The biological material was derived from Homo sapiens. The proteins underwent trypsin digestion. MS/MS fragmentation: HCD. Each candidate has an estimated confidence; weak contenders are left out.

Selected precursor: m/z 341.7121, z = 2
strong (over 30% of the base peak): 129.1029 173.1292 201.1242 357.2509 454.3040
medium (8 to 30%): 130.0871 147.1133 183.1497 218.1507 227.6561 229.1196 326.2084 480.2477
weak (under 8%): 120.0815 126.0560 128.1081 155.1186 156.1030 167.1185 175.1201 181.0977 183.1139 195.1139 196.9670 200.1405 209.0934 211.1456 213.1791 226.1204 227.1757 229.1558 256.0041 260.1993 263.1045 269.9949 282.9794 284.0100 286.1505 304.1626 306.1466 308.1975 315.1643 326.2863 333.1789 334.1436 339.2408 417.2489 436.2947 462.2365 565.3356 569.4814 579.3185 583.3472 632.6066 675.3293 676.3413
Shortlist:
1. VEPPLK - 0.99
Modified residues: none
Molecular formula: C32H55N7O9
Bonds covered: 5 of 5
Species: Homo sapiens
Neutral mass: 681.410 Da
Residues whose order the peaks leave open: none
Matched peaks: 454.3040 -> y4, 201.1242 -> a2, 357.2509 -> y3, 129.1029 -> y1-H2O, 229.1196 -> b2, 147.1133 -> y1, 227.6561 -> y4(2+), 130.0871 -> y1-NH3, 183.1497 -> internal PL-CO, 308.1975 -> internal PPL, 436.2947 -> y4-H2O, 260.1993 -> y2, 211.1456 -> internal PL, 565.3356 -> y5-H2O, 195.1139 -> internal PP, 583.3472 -> y5, 339.2408 -> y3-H2O, 167.1185 -> internal PP-CO